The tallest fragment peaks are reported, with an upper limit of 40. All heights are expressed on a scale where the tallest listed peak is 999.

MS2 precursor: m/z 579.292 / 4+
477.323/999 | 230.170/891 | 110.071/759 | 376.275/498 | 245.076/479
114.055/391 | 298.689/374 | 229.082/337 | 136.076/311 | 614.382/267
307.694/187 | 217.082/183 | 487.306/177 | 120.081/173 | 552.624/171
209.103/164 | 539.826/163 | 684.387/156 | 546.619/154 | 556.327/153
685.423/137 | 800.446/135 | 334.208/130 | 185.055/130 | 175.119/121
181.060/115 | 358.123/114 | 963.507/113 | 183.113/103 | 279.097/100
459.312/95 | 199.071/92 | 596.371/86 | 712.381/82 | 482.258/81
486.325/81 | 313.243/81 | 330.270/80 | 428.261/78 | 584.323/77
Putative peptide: [Acetyl]-ADELS[Phospho]EK[TMT6plex]QVYDAHTK[TMT6plex] (firm, 99%)
Modifications: acetylation on the N-terminus, phosphorylation on S5, a TMT 6/10/11-plex tag on K7 and a TMT 6/10/11-plex tag on K15
Formula: C92[13C]8H159N22[15N]2O36P
Intensity explained: 79%
Bond coverage: 9 of 14
Source protein: Caveolin-1 (CAV1, Q03135)
Protein positions: 33-47
Organism: Homo sapiens
Neutral mass: 2313.139 Da
Residues whose order the peaks leave open: L4-V9
What each peak is:
376.275 y1
477.323 y2
614.382 y3
307.694 y3++
685.423 y4
800.446 y5
963.507 y6
482.258 y6++
114.055 b1
229.082 b2
358.123 b3
459.312 y2-H2O
596.371 y3-H2O
298.689 y3-H2O++
334.208 y4-H2O++
209.103 internal AH
217.082 internal DE-CO
245.076 internal DE
279.097 internal YD
486.325 internal K[TMT6plex]Q
487.306 internal EK[TMT6plex]
110.071 imm. H
136.076 imm. Y
230.170 tag ion

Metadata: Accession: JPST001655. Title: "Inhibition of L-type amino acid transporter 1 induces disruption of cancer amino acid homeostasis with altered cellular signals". Derived from Homo sapiens. Recorded for this sample: material: biliary tract cancer cells; strain: KKU-100; time: 15 min; extract: Fe(III)-IMAC phosphopeptide enrichment. Proteins were cut into peptides with trypsin. The instrument used was Q Exactive.